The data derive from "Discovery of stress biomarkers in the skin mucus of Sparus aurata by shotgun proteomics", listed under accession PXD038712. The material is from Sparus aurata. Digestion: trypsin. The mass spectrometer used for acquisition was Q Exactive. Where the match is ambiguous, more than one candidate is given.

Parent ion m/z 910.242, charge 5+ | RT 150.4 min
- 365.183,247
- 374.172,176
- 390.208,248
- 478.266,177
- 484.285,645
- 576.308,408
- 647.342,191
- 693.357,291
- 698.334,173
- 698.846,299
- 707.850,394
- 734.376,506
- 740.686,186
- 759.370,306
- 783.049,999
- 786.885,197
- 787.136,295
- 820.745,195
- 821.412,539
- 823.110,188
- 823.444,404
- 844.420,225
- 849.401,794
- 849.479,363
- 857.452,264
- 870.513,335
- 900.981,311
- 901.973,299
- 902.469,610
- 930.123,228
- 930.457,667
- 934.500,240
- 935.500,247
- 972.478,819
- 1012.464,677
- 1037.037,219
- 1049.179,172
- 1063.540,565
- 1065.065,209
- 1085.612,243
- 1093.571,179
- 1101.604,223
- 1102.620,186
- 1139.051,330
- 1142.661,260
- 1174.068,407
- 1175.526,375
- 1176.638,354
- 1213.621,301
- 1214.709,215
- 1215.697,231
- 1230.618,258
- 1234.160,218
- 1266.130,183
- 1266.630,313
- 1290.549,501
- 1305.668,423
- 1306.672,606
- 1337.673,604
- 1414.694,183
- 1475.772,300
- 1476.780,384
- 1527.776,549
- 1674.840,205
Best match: KHEAFESDLAAHQDRVEQIAAIAQELNELDYYDSASVNTR (good, 90%)
Modified residues: none; Chemical formula: C195H300N56O70; Share of listed intensity explained: 33%; Backbone bonds with an ion: 13 of 39; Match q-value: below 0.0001; Protein match: Actinin alpha 4 (ACTN4, A0A671W9K9); Residues: 511-550; Taxon: Sparus aurata; Measured neutral mass: 4546.174 Da
What each peak is: y3 +NTR (390.208), y5 +SV (576.308), y6 +A (647.342), y7 +S (734.376), y8 +D (849.401), y9 +Y (1012.464), y10 +Y (1175.526), y11 +D (1290.549), b20³⁺ (759.370), b21²⁺ +A (1174.068), b21³⁺ (783.049), b22²⁺ +I (1230.618), b22³⁺ (820.745), b23²⁺ +A (1266.130), b23³⁺ (844.420), b25³⁺ +QE (930.123), b25³⁺ iso1 (930.457), b23²⁺ iso1 (1266.630)